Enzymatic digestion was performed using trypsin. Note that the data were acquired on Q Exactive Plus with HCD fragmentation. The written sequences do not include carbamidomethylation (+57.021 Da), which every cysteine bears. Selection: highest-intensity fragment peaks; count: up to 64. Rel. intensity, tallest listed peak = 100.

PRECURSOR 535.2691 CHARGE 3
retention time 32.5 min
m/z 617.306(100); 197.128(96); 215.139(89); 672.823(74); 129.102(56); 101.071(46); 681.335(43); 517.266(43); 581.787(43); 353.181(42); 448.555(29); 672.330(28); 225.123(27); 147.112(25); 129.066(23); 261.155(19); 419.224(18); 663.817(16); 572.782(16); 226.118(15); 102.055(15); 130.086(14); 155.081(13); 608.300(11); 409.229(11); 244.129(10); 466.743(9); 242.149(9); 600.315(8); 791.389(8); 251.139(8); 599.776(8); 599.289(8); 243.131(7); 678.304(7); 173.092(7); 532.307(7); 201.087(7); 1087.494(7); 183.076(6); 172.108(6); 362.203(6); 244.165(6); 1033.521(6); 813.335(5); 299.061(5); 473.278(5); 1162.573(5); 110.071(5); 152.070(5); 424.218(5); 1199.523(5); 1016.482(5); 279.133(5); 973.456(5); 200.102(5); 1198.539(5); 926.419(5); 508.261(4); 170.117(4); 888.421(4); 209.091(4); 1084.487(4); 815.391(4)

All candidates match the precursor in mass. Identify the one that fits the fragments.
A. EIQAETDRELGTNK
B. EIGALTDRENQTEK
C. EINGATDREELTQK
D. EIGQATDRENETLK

The peptide is EIQAETDRELGTNK (A). A count of matched b and y ions gives 14 for A, 4 for B, 3 for C and 3 for D.

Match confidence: 99%
Peak annotations: 101.07 is immonium Q | 102.06 is a1 | 129.10 is y1-H2O | 130.09 is y1-NH3 | 147.11 is y1 | 172.11 is internal QA-CO | 173.09 is y3-NH3++ | 183.08 is internal AE-H2O | 200.10 is internal QA | 201.09 is internal AE | 215.14 is a2 | 225.12 is b2-H2O | 242.15 is internal IQ | 243.13 is b2 | 244.13 is y2-NH3 | 261.16 is y2 | 353.18 is b3-H2O | 362.20 is y3 | 409.23 is y7++ | 419.22 is y4 | 424.22 is b4-H2O | 466.74 is y8++ | 508.26 is y9-H2O++ | 517.27 is y9++ | 532.31 is y5 | 572.78 is y10-H2O++ | 581.79 is y10++ | 608.30 is y11-H2O++ | 617.31 is y11++ | 663.82 is b12-NH3++ | 672.82 is y12-NH3++ | 681.34 is y12++ | 926.42 is b8-NH3 | 1033.52 is y9 | 1162.57 is y10